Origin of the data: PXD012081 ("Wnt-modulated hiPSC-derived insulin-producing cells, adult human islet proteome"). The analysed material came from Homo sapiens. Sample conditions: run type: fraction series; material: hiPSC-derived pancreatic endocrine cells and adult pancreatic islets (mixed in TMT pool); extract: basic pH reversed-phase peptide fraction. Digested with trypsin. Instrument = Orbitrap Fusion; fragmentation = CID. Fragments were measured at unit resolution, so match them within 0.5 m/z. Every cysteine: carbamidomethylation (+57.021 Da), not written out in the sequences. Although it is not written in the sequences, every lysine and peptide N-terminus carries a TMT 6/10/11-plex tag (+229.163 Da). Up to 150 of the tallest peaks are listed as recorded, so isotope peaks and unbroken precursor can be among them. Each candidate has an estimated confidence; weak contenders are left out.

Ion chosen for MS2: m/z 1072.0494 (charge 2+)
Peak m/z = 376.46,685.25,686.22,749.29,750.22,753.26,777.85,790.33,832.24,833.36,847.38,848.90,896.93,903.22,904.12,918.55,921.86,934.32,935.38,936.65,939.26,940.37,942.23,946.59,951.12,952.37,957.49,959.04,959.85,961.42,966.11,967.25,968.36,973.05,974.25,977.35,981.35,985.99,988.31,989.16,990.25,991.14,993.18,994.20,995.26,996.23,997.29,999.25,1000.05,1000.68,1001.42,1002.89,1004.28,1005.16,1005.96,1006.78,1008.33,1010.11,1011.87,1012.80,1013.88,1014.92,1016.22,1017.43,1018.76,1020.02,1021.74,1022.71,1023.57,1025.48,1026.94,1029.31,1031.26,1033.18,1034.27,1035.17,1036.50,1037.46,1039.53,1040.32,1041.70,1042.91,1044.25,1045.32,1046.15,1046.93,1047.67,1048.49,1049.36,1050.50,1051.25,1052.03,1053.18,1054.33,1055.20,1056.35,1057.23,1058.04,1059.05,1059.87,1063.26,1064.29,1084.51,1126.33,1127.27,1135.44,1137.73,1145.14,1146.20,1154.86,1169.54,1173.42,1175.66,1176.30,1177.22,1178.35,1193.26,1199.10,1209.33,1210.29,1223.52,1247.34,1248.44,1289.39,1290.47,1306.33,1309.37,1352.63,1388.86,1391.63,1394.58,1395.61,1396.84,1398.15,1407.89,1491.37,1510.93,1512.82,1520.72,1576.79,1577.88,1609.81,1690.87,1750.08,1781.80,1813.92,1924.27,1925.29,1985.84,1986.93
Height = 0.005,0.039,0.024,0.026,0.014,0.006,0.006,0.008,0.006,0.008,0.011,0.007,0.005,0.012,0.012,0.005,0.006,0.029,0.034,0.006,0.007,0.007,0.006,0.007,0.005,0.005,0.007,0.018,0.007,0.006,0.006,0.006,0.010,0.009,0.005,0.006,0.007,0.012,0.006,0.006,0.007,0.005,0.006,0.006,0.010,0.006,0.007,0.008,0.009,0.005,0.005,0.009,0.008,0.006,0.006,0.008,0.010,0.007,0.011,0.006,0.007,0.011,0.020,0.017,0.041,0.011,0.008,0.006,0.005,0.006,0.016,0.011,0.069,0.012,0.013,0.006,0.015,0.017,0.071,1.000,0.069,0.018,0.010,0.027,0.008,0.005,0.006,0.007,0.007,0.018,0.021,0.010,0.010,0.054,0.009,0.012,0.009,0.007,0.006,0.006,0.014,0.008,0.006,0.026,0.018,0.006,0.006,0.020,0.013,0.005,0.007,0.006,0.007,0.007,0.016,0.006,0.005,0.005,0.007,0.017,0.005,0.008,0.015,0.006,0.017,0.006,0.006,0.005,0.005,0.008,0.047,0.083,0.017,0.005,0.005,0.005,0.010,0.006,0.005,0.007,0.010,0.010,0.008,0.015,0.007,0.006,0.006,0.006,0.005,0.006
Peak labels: b5 749.29 | b5 M+1 750.22 | y10 934.32 | y11-H2O 1045.32 | y11-H2O M+1 1046.15 | y14 1394.58
Proposed sequence: TGM[Oxidation]VDFALESGGGSILSTR (prob. 0.60)